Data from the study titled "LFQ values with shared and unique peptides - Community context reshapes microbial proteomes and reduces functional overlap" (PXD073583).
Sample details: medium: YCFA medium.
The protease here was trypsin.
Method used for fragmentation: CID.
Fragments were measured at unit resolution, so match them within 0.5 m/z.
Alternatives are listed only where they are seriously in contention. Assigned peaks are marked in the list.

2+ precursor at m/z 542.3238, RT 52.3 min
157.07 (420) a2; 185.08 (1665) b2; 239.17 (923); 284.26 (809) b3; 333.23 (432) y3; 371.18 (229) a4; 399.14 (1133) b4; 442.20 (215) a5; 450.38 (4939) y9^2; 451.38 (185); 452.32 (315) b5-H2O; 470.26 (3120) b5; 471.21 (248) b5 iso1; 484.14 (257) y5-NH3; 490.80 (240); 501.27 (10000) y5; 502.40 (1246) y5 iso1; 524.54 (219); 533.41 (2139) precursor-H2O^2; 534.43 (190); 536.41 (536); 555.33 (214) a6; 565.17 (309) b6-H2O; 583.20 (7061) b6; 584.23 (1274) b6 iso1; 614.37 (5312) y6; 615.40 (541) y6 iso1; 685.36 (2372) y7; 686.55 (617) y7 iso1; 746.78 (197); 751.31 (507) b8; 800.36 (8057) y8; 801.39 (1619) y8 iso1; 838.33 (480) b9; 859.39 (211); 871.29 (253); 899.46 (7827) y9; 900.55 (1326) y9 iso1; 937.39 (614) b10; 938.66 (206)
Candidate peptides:
1. ALVDALPASVK | 99%
Modified residues: none
Formula: C49H86N12O15
Mass error: -0.5 ppm
Explained intensity: 95%
Cleavages seen: 8 of 10
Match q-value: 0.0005
Species: Butyrivibrio fibrisolvens
Precursor neutral mass: 1082.633 Da
Residues whose order the peaks leave open: A1-L2, P7-A8